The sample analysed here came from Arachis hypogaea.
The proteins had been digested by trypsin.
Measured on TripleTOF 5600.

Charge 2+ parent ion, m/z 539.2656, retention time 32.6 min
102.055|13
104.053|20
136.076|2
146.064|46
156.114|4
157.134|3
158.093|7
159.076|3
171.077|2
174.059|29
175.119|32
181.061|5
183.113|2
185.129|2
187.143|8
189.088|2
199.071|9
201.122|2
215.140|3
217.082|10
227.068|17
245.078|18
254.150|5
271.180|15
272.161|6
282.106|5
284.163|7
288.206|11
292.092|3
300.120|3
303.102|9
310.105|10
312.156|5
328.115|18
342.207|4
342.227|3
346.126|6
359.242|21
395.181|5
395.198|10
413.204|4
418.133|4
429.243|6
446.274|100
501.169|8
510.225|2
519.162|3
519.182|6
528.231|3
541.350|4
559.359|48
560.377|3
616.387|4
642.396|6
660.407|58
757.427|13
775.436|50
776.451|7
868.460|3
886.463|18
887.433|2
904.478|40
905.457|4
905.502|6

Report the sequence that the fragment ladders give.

With m/z 539.2656 and charge 2+, the precursor has a neutral mass of 1076.517 Da.

y series, C-terminal end first, starting from the mass of water plus a proton (19.018):
y1 175.119: +156.101 = R
y2 288.206: +113.087 = L/I
y3 359.242: +71.036 = A
y4 446.274: +87.032 = S
y5 559.359: +113.085 = L/I
y6 660.407: +101.048 = T
y7 775.436: +115.029 = D
y8 904.478: +129.042 = E
Subtracting the last y ion from MH+: 173.05 = M with the terminal +42.01

Starting from a proton (1.007), the b series reads from the N-terminus:
b1 174.059: +173.052 = M with the terminal +42.01
b2 303.102: +129.043 = E
b3 418.133: +115.031 = D
b4 519.182: +101.049 = T

Spectrum assigned to (+42.01)-MEDTLSALR (calc. 1076.517 Da). The steps do not tell L from I, so the letters chosen there are not shown by the ladders.

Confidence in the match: almost certain
What each peak is: 102.055 is imm(E) | 104.053 is imm(M) | 146.064 is a1 | 157.134 is int AL-CO | 158.093 is y1-NH3 | 159.076 is int SA | 174.059 is b1 | 175.119 is y1 | 185.129 is int AL | 187.143 is int TL-CO | 189.088 is int DT-CO | 199.071 is int DT-H2O | 215.140 is int TL | 217.082 is int DT | 227.068 is int ED-H2O | 245.078 is int ED | 254.150 is int LSA-H2O | 271.180 is y2-NH3 | 272.161 is int LSA | 288.206 is y2 | 303.102 is b2 | 328.115 is int EDT-H2O | 346.126 is int EDT | 359.242 is y3 | 418.133 is b3 | 429.243 is y4-NH3 | 446.274 is y4 | 501.169 is b4-H2O | 519.182 is b4 | 541.350 is y5-H2O | 559.359 is y5 | 642.396 is y6-H2O | 660.407 is y6 | 757.427 is y7-H2O | 775.436 is y7 | 886.463 is y8-H2O | 904.478 is y8